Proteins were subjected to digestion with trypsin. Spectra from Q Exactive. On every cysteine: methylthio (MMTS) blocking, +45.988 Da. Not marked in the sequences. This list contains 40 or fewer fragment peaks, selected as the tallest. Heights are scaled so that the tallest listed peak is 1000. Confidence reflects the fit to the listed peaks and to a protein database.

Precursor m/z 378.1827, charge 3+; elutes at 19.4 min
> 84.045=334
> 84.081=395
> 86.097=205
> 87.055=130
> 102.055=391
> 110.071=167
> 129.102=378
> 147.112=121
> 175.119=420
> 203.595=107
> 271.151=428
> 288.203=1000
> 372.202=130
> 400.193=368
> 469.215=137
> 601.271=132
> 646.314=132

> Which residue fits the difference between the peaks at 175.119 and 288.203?
The distance between the peaks is 113.084, which fits the residue mass of leucine or isoleucine (L/I), 113.084.

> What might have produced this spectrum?
RNESNEDIR
Match confidence: firm
Not ruled out: none

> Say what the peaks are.
288.203 = y2, 271.151 = b2, 175.119 = y1, 102.055 = imm(E), 400.193 = b3, 84.045 = imm(E-H2O), 86.097 = imm(L/I), 469.215 = b4-H2O, 601.271 = b5, 646.314 = y5, 87.055 = imm(N), 372.202 = a3